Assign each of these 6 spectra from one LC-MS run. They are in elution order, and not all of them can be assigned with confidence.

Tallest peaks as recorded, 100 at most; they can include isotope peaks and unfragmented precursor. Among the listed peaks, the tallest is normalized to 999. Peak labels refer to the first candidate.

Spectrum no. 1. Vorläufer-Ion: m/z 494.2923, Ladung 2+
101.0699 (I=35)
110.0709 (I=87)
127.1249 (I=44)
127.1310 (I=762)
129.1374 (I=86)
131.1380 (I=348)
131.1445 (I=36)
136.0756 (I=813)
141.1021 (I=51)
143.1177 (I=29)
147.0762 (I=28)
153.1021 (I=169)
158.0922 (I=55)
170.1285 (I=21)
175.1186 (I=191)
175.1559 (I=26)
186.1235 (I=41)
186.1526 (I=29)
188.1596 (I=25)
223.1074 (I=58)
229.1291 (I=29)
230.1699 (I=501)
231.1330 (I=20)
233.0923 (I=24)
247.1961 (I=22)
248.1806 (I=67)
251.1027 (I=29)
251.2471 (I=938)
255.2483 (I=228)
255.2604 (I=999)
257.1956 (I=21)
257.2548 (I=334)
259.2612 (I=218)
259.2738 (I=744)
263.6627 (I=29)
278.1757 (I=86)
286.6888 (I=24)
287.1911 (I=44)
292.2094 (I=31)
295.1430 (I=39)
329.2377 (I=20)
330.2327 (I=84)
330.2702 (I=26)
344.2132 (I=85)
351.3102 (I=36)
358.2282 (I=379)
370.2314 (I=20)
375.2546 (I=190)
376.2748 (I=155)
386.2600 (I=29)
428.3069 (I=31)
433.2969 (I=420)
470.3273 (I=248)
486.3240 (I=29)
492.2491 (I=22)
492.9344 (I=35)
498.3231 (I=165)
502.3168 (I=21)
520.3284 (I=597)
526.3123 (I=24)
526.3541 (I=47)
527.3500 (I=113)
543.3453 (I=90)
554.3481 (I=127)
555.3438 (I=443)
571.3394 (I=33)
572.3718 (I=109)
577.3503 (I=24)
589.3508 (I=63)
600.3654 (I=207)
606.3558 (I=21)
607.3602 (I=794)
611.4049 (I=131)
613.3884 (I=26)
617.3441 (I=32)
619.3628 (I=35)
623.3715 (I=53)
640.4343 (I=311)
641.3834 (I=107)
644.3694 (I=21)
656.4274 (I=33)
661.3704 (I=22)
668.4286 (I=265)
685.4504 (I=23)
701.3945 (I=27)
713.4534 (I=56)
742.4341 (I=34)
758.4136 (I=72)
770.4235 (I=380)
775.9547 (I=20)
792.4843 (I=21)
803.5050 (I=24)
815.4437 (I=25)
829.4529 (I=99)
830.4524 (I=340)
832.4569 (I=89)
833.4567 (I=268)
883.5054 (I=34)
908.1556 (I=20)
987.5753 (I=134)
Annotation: 175.1186 [y1 +R] | 644.3694 [y6] | 701.3945 [y7 +G] | 287.1911 [b1 +[TMT6plex]-G] | 344.2132 [b2 +G] | 554.3481 [b4 +PL] | 641.3834 [b5 +S] | 742.4341 [b6 +T] | 158.0922 [y1-NH3] | 229.1291 [y2-NH3] | 623.3715 [b5-H2O] | 526.3541 [a4] | 613.3884 [a5] | 987.5753 [parent] | 230.1699 [tag ion] | 127.1249 [reporter] | 127.1310 [reporter] | 129.1374 [reporter] | 131.1380 [reporter] | 131.1445 [reporter]
Best candidate: [TMT6plex]-GGPLSTAR
Posterior probability: 0.85
Mass error: -1.1 ppm
Bond coverage: 6 of 7

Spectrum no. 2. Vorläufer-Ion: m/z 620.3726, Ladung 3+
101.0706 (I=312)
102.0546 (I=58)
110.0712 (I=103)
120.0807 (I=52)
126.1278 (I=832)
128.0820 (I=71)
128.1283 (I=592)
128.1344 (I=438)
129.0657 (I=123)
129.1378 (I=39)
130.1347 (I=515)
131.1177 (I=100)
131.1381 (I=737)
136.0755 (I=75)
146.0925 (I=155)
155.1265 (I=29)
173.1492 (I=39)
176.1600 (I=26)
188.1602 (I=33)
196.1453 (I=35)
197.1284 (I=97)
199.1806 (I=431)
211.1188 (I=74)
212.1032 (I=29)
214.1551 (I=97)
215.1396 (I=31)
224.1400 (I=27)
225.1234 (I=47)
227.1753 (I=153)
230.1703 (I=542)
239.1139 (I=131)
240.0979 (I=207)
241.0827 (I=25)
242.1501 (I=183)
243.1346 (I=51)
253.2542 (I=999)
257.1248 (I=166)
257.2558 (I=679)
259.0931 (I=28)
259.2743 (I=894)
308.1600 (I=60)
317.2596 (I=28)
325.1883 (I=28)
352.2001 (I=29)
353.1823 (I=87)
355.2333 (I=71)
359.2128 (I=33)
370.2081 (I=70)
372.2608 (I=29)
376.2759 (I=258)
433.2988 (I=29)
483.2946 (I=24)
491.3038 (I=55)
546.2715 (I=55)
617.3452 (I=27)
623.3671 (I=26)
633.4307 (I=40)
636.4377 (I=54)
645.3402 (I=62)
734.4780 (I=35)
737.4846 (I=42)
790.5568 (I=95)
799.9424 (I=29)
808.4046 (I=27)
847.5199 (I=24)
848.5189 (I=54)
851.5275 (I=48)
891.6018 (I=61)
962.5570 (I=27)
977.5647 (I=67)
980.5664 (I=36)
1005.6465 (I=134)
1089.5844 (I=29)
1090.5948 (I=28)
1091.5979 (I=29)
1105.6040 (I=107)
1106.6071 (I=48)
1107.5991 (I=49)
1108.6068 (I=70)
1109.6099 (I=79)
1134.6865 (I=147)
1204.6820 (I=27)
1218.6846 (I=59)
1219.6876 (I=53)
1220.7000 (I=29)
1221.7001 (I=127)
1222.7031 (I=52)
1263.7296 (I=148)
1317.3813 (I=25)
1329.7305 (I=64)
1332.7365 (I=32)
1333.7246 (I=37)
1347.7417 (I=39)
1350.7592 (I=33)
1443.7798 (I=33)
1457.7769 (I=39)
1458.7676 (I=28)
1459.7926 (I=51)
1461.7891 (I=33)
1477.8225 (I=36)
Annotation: 376.2759 [y1 +K[TMT6plex]] | 790.5568 [y3 +GK[TMT6plex]] | 891.6018 [y4 +T] | 1005.6465 [y5 +N] | 1134.6865 [y6 +E] | 1263.7296 [y7 +E] | 227.1753 [b2 +IL] | 355.2333 [b3 +Q] | 483.2946 [b4 +Q] | 623.3671 [y7-H2O++] | 199.1806 [a2] | 101.0706 [Q immonium] | 102.0546 [E immonium] | 230.1703 [tag ion] | 126.1278 [reporter] | 128.1283 [reporter] | 128.1344 [reporter] | 129.1378 [reporter] | 130.1347 [reporter] | 131.1381 [reporter]
Best candidate: ILQQLEENTGK[TMT6plex]K[TMT6plex]
Posterior probability: 0.99
Mass error: +1.6 ppm
Bond coverage: 9 of 11

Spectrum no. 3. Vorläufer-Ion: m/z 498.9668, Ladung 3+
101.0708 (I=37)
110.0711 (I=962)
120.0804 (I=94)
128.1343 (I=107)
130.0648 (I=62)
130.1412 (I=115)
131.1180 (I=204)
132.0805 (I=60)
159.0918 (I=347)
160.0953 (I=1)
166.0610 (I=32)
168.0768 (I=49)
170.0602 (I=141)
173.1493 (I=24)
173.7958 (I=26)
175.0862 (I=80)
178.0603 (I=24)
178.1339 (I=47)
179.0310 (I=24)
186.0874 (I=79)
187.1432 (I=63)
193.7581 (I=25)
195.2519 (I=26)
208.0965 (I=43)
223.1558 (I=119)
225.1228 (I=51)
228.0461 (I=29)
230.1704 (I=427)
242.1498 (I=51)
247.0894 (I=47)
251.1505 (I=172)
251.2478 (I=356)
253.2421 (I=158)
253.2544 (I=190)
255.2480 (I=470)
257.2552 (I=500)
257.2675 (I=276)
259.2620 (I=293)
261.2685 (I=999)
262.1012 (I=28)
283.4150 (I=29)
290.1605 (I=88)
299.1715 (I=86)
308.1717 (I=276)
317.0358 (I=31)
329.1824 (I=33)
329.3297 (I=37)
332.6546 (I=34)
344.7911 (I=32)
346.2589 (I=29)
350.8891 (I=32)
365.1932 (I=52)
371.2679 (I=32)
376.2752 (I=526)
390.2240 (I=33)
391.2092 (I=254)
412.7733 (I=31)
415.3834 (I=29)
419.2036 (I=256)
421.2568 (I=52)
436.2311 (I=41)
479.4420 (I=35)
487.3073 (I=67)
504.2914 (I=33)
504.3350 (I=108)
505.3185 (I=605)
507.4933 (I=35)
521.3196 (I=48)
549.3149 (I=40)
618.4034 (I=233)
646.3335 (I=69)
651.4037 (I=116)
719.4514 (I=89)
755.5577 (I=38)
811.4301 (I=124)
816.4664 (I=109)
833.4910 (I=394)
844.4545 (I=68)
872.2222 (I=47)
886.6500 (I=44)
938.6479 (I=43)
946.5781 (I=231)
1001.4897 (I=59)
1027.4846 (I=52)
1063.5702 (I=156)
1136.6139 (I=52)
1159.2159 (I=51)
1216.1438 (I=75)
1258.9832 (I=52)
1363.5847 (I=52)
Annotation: 376.2752 [y1 +K[TMT6plex]] | 505.3185 [y2 +E] | 618.4034 [y3 +L] | 719.4514 [y4 +T] | 833.4910 [y5 +N] | 946.5781 [y6 +L] | 242.1498 [b2 +IQ] | 299.1715 [b3 +G] | 549.3149 [b5 +LH] | 487.3073 [y2-H2O] | 816.4664 [y5-NH3] | 225.1228 [b2-NH3] | 521.3196 [a5] | 308.1717 [internal GLH] | 329.1824 [internal LNT] | 365.1932 [internal HLN] | 421.2568 [internal GLHL] | 436.2311 [internal QGLH] | 101.0708 [Q immonium] | 110.0711 [H immonium] | 230.1704 [tag ion] | 128.1343 [reporter] | 130.1412 [reporter]
Best candidate: IQGLHLNTLEK[TMT6plex]
Posterior probability: 0.98
Mass error: +1.1 ppm
Bond coverage: 8 of 10

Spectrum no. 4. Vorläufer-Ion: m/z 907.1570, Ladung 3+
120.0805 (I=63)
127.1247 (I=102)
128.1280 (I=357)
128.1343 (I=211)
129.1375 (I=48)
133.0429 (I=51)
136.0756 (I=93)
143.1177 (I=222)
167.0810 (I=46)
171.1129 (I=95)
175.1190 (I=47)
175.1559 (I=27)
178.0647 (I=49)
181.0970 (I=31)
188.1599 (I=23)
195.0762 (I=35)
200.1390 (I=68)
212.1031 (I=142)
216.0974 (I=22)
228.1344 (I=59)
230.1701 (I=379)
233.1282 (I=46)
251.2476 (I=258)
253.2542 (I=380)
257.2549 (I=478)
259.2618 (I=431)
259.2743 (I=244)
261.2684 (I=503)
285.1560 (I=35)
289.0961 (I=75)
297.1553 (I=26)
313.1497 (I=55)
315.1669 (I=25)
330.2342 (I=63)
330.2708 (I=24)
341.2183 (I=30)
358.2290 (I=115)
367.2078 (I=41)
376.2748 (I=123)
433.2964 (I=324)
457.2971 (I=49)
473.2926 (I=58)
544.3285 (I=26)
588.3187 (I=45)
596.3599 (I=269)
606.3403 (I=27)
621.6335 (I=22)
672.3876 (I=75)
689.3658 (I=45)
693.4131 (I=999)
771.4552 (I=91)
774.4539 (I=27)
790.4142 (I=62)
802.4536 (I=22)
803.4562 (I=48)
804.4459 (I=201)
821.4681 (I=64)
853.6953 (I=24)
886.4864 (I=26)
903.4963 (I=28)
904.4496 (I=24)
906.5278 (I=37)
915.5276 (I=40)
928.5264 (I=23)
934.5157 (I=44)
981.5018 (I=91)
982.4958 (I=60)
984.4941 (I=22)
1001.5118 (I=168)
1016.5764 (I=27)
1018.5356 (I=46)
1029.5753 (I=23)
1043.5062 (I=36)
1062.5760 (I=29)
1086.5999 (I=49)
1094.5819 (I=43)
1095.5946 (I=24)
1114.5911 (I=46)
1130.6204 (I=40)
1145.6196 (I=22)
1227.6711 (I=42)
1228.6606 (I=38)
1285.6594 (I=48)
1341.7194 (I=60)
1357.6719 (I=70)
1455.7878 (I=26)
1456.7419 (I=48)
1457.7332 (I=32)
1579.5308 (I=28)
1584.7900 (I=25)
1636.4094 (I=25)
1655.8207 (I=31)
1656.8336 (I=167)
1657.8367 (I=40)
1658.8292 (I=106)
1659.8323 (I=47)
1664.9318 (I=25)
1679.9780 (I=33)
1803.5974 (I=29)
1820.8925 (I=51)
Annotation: 376.2748 [y1 +K[TMT6plex]] | 433.2964 [y2 +G] | 596.3599 [y3 +Y] | 693.4131 [y4 +P] | 821.4681 [y5 +Q] | 981.5018 [y6 +C[Carbamidomethyl]] | 1094.5819 [y7 +L] | 171.1129 [b2 +GL] | 285.1560 [b3 +N] | 1285.6594 [b10] | 804.4459 [y5-NH3] | 143.1177 [a2] | 313.1497 [internal PNT] | 341.2183 [internal LIN] | 588.3187 [internal DK[TMT6plex]D] | 689.3658 [internal TDK[TMT6plex]D] | 886.4864 [internal PNTTDK[TMT6plex]] | 133.0429 [C(cam) immonium] | 136.0756 [Y immonium] | 230.1701 [tag ion] | 127.1247 [reporter] | 128.1280 [reporter] | 128.1343 [reporter] | 129.1375 [reporter] | 1095.5946 [y7 M+1]
Best candidate: GLNPNTTDK[TMT6plex]DLINLC[Carbamidomethyl]QPYGK[TMT6plex]
Posterior probability: 0.99
Mass error: +2.8 ppm
Bond coverage: 10 of 19

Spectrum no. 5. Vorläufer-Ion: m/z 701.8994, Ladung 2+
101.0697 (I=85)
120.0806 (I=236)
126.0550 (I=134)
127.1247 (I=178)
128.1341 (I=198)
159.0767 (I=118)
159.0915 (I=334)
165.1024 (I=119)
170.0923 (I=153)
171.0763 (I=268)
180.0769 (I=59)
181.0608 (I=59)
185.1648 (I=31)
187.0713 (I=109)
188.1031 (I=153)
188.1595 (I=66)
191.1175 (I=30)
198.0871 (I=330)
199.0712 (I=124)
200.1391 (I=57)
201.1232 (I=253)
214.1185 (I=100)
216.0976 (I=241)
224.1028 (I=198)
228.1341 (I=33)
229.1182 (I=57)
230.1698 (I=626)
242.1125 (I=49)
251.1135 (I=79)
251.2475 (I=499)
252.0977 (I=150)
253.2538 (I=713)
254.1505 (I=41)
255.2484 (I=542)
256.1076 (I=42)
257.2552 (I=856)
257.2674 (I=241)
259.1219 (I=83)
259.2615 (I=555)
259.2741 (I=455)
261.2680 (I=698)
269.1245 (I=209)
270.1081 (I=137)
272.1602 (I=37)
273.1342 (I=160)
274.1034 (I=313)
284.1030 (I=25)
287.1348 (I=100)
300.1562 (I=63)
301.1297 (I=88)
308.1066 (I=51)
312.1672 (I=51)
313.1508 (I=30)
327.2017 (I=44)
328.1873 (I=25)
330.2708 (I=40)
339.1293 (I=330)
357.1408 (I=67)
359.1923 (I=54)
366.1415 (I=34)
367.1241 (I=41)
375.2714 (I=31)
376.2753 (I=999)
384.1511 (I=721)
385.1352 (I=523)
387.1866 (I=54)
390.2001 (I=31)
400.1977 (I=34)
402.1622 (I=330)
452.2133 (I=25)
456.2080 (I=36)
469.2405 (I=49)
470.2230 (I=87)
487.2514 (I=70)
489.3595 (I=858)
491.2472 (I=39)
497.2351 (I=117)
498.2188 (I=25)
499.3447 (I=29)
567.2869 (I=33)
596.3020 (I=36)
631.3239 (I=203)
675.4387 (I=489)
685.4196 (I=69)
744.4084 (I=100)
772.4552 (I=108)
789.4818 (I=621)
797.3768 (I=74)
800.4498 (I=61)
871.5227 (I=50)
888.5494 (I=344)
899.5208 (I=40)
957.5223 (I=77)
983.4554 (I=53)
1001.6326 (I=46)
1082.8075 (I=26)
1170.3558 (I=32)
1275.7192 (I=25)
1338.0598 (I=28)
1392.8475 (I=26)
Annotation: 376.2753 [y1 +K[TMT6plex]] | 489.3595 [y2 +L] | 675.4387 [y3 +W] | 789.4818 [y4 +N] | 888.5494 [y5 +V] | 1001.6326 [y6 +I] | 216.0976 [b2 +QS] | 287.1348 [b3 +A] | 402.1622 [b4 +D] | 772.4552 [y4-NH3] | 871.5227 [y5-NH3] | 198.0871 [b2-H2O] | 199.0712 [b2-NH3] | 269.1245 [b3-H2O] | 270.1081 [b3-NH3] | 384.1511 [b4-H2O] | 385.1352 [b4-NH3] | 497.2351 [b5-H2O] | 498.2188 [b5-NH3] | 596.3020 [b6-H2O] | 101.0697 [a1] | 188.1031 [a2] | 159.0767 [internal SA] | 187.0713 [internal AD] | 201.1232 [internal DI-CO] | 214.1185 [internal VN] | 229.1182 [internal DI] | 273.1342 [internal NW-CO] | 274.1034 [internal SAD] | 300.1562 [internal ADI] | 301.1297 [internal NW] | 327.2017 [internal IVN] | 328.1873 [internal DIV] | 387.1866 [internal SADI] | 400.1977 [internal VNW] | 159.0915 [W immonium] | 230.1698 [tag ion] | 127.1247 [reporter] | 128.1341 [reporter]
Best candidate: QSADIVNWLK[TMT6plex]
Posterior probability: 0.99
Mass error: +1.7 ppm
Bond coverage: 8 of 9

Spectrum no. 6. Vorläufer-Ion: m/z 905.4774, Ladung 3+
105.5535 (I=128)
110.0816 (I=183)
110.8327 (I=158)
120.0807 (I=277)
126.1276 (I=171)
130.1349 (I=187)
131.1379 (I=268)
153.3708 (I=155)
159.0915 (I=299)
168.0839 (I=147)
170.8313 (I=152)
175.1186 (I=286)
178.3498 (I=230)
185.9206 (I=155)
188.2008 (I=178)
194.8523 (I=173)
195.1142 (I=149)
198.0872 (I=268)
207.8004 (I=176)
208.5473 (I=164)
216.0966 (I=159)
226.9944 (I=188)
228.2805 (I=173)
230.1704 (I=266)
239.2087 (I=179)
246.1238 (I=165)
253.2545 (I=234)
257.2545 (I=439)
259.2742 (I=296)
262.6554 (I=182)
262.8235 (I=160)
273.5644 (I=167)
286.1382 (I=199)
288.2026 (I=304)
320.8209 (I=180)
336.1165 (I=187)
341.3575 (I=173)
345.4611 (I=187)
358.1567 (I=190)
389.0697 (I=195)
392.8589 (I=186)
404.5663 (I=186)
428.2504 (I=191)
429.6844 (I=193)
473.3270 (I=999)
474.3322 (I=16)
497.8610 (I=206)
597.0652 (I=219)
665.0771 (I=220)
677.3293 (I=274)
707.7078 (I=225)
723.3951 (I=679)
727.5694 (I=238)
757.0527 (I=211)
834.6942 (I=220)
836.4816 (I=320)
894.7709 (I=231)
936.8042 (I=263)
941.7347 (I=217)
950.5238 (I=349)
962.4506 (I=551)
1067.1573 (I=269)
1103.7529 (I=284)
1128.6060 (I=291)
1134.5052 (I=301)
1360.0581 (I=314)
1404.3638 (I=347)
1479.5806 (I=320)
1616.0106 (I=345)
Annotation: 175.1186 [y1 +R] | 288.2026 [y2 +L] | 677.3293 [y5 +MEE] | 962.4506 [y8 +GID] | 1134.5052 [y10 +GD] | 723.3951 [b5] | 836.4816 [b6 +I] | 950.5238 [b7 +N] | 286.1382 [internal IGD] | 120.0807 [F immonium] | 230.1704 [tag ion] | 126.1276 [reporter] | 130.1349 [reporter] | 131.1379 [reporter]
Best candidate: [TMT6plex]-LHDAGINTFVIGIGDGIDMEELR
Posterior probability: 0.80

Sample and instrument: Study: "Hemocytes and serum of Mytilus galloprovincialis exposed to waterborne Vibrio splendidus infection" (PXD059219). Organism(s): Mytilus galloprovincialis. Mediterranean mussels were challenged with waterborne Vibrio splendidus for 24 hours and hemolymph proteomes were compared with unchallenged controls. Hemocytes and serum were analysed separately, each as a TMT 10-plex of 5 control and 5 infected pools, fractionated into 8 high-pH fractions. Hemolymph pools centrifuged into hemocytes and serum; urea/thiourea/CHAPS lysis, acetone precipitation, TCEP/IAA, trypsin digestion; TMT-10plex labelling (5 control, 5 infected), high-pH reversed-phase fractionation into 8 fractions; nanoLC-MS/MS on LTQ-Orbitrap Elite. Experimental condition: run type: fraction series; material: hemocytes; tmt mix: 5 control and 5 Vibrio splendidus infected pools; fraction: high pH fraction 5. Protease used: trypsin. Instrument for these spectra: LTQ Orbitrap Elite.